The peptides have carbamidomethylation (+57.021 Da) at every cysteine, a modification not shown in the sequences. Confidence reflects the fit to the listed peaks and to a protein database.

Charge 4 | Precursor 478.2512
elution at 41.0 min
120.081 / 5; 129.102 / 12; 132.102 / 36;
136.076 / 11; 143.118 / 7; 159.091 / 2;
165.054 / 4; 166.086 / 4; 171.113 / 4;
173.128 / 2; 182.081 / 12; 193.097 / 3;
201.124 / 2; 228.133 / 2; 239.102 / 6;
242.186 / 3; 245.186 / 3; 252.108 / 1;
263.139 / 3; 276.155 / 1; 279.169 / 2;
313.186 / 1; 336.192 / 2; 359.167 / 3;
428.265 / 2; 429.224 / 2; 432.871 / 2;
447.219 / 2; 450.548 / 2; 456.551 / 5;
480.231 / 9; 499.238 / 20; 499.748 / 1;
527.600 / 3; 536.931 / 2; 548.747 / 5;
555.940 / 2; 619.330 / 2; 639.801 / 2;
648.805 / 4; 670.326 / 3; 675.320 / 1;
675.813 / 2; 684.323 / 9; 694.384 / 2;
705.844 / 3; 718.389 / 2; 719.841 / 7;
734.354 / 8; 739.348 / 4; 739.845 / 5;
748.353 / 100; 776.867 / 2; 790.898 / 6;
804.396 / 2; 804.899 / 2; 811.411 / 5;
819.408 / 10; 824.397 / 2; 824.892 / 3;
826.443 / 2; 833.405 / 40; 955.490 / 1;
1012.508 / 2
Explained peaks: 132.102 is y_1, 143.118 is internal-GI-CO, 171.113 is internal-GI, 173.128 is internal-LS-CO, 201.124 is internal-LS, 228.133 is internal-GIG, 245.186 is y_2, 252.108 is internal-GHG, 313.186 is internal-AAGI, 359.167 is b_3, 432.871 is b_12^3+, 456.551 is b_13^3+, 480.231 is b_14^3+, 499.238 is b_15^3+, 536.931 is b_16^3+, 548.747 is b_10^2+, 555.940 is b_17^3+, 639.801 is b_12-H2O^2+, 648.805 is b_12^2+, 675.320 is b_13-H2O^2+, 675.813 is b_13-NH3^2+, 684.323 is b_13^2+, 719.841 is b_14^2+, 739.348 is b_15-H2O^2+, 739.845 is b_15-NH3^2+, 748.353 is b_15^2+, 804.899 is b_16^2+, 824.397 is b_17-H2O^2+, 824.892 is b_17-NH3^2+, 833.405 is b_17^2+, 955.490 is precursor^2+
Likeliest peptide: SRDSQGHGRDLSAAGIGLL
Confidence in the match: 99%
Elemental formula: C78H132N28O28 | Calculated mass: 1908.9766 Da | Precursor mass error: -0.5 ppm | Intensity explained: 69% | Bond coverage: 9 of 18 | Protein match: Matrin-3 (MATR3, P43243) | Precursor neutral mass: 1908.976 Da | Order not fixed by the main ion series: S1-D3, S4-D10, L11-S12

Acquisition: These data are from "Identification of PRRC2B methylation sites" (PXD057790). The biological source of the sample is Homo sapiens. Anti-HA immunoprecipitation from HEK 293T cells; S-trap digestion with chymotrypsin, reduction and alkylation, Oasis HLB cleanup; nanoAcquity nanoLC on Q Exactive Plus, DDA Top10; Proteome Discoverer search for arginine methylation. Sample details: strain: HEK 293T; extract: chymotrypsin digest. Cleavage enzyme: chymotrypsin. Fragmentation = HCD.